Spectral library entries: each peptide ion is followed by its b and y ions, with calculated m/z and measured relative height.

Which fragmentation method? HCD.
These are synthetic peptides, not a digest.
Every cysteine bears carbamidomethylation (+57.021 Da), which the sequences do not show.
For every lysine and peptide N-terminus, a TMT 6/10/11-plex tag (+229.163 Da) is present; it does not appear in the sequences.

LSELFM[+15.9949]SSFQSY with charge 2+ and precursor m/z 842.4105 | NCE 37
182.081 16 y(1)+
269.113 8 y(2)+
343.254 8 b(1)+
397.172 2 y(3)+
430.286 6 b(2)+
559.329 46 b(3)+
672.413 96 b(4)+
819.481 100 b(5)+
966.517 17 b(6)+
1053.549 9 b(7)+
1140.581 10 b(8)+
1287.649 2 b(9)+

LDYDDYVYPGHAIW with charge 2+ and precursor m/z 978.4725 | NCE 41
205.097 4 y(1)+
343.254 16 b(1)+
458.281 39 b(2)+
621.345 8 b(3)+
680.352 1 y(6)+
736.371 21 b(4)+
851.398 100 b(5)+
1014.462 53 b(6)+
1113.530 29 b(7)+
1276.594 9 b(8)+
1430.668 2 b(10)+

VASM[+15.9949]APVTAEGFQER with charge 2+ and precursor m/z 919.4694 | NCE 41
175.119 76 y(1)+
304.162 10 y(2)+
329.239 100 b(1)+
400.276 59 b(2)+
432.220 9 y(3)+
487.308 71 b(3)+
579.289 7 y(4)+
634.343 15 b(4)+
636.310 81 y(5)+
705.380 20 b(5)+
765.353 11 y(6)+
836.390 31 y(7)+
937.437 14 y(8)+
1002.549 3 b(8)+
1036.506 6 y(9)+
1133.559 48 y(10)+
1204.596 29 y(11)+

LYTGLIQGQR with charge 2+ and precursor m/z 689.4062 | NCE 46
175.119 100 y(1)+
303.178 2 y(2)+
343.254 43 b(1)+
360.199 9 y(3)+
506.318 17 b(2)+
601.342 5 y(5)+
607.365 15 b(3)+
664.387 57 b(4)+
771.447 4 y(7)+
777.471 21 b(5)+
872.495 4 y(8)+
890.555 4 b(6)+
1035.558 8 y(9)+

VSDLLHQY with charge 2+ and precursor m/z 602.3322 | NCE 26
182.081 5 y(1)+
310.140 25 y(2)+
329.239 3 b(1)+
447.199 24 y(3)+
447.766 52 b(6)++
511.795 100 b(7)++
531.298 22 b(3)+
644.382 18 b(4)+
673.367 6 y(5)+
757.466 100 b(5)+
894.525 53 b(6)+

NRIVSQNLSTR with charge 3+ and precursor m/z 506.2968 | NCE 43
175.119 100 y(1)+
250.661 59 b(2)++
276.167 17 y(2)+
307.203 6 b(3)++
344.213 36 b(1)+
356.737 12 b(4)++
363.199 34 y(3)+
400.253 19 b(5)++
464.282 47 b(6)++
476.283 22 y(4)+
500.314 9 b(2)+
521.304 66 b(7)++
577.846 3 b(8)++
587.339 3 y(10)++
590.326 25 y(5)+
613.398 3 b(3)+
718.384 11 y(6)+
799.499 8 b(5)+
805.416 38 y(7)+
904.485 27 y(8)+
927.557 11 b(6)+
1017.569 12 y(9)+
1041.600 12 b(7)+

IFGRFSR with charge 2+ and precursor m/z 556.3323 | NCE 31
175.119 100 y(1)+
262.151 12 y(2)+
343.254 70 b(1)+
352.226 14 b(4)++
409.219 16 y(3)+
425.760 6 b(5)++
469.276 42 b(6)++
490.323 18 b(2)+
622.342 18 y(5)+
703.445 13 b(4)+
769.410 71 y(6)+
937.546 84 b(6)+

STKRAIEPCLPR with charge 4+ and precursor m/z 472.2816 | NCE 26
175.119 9 y(1)+
272.172 7 y(2)+
311.208 10 b(4)+++
321.673 15 y(5)++
334.887 3 b(5)+++
372.582 3 b(6)+++
385.256 4 y(3)+
388.258 4 b(3)++
415.596 100 b(7)+++
447.947 3 b(8)+++
490.292 1 y(10)+++
501.290 19 b(9)+++
538.985 34 b(10)+++
545.286 6 y(4)+
571.336 6 b(11)+++
622.890 3 b(7)++
642.339 56 y(5)+
751.432 7 b(9)++
771.382 4 y(6)+
807.974 3 b(10)++
884.466 2 y(7)+
955.503 2 y(8)+

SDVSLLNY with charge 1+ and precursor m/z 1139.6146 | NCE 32
296.124 2 y(2)+
317.202 8 b(1)+
432.229 83 b(2)+
531.298 43 b(3)+
618.330 100 b(4)+
731.414 98 b(5)+
844.498 60 b(6)+
958.541 28 b(7)+

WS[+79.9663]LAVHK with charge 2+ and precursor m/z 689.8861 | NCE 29
376.276 100 y(1)+
416.250 45 b(1)+
513.335 81 y(2)+
583.248 20 b(2)+
612.403 37 y(3)+
683.440 60 y(4)+
696.332 8 b(3)+
767.369 20 b(4)+
796.524 39 y(5)+
866.438 15 b(5)+
963.523 6 y(6)+
1003.496 11 b(6)+

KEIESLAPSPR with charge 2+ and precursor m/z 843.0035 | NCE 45
175.119 38 y(1)+
272.172 45 y(2)+
359.204 4 y(3)+
456.257 46 y(4)+
523.318 100 b(5)++
527.294 28 y(5)+
579.860 28 b(6)++
587.428 43 b(1)+
615.379 14 b(7)++
640.378 13 y(6)+
716.471 48 b(2)+
727.410 48 y(7)+
829.555 19 b(3)+
856.452 10 y(8)+
958.597 49 b(4)+
969.536 28 y(9)+
1045.629 54 b(5)+
1098.579 13 y(10)+
1158.714 19 b(6)+
1229.751 10 b(7)+
1510.888 13 b(10)+

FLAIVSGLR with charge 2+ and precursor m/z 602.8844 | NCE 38
175.119 90 y(1)+
288.203 4 y(2)+
345.224 10 y(3)+
377.239 74 b(1)+
432.257 11 y(4)+
490.323 44 b(2)+
531.325 19 y(5)+
561.360 97 b(3)+
644.409 20 y(6)+
674.444 100 b(4)+
715.446 44 y(7)+
773.512 33 b(5)+
828.530 56 y(8)+
860.544 17 b(6)+
917.566 28 b(7)+
1030.650 14 b(8)+

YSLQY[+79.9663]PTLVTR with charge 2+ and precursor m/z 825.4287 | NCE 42
175.119 88 y(1)+
276.167 41 y(2)+
295.187 2 y(5)++
375.235 34 y(3)+
393.234 68 b(1)+
480.266 73 b(2)+
488.319 18 y(4)+
589.367 4 y(5)+
593.350 52 b(3)+
686.420 35 y(6)+
721.408 100 b(4)+
929.449 6 y(7)+
964.438 38 b(5)+
1061.491 1 b(6)+
1162.538 3 b(7)+
1170.592 5 y(9)+
1257.624 10 y(10)+
1475.739 4 b(10)+